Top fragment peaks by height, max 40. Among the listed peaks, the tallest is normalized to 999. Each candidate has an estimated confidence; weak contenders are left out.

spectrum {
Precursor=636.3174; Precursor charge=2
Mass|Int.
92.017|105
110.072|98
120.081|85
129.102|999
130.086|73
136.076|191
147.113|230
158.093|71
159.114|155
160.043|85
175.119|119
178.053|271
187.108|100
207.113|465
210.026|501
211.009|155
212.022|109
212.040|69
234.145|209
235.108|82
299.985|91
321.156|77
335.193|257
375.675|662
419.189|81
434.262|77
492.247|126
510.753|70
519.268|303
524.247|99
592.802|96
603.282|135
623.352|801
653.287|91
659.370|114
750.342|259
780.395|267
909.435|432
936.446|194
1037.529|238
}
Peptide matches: {"SFKETNMVTSK": "very high"}
Modifications: none | Elemental formula: C54H90N14O19S | Theoretical neutral mass: 1270.6227 Da | Error: -2.0 ppm | Intensity explained: 46% | Backbone bonds with an ion: 8 of 10 | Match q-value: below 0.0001 | Measured neutral mass: 1270.620 Da | Order not shown by the fragments: T5-M7
Marked peaks: 147.113 y1; 234.145 y2; 335.193 y3; 434.262 y4; 780.395 y7; 909.435 y8; 1037.529 y9; 519.268 y9 2+; 592.802 y10 2+; 235.108 b2; 492.247 b4; 129.102 y1-H2O; 130.086 y1-NH3; 207.113 a2; 120.081 imm F

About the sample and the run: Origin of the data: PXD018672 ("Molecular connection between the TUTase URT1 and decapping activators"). The sample was obtained from Arabidopsis thaliana. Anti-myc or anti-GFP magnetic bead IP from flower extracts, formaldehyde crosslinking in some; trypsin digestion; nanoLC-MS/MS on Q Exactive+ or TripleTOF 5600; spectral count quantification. Enzyme: trypsin.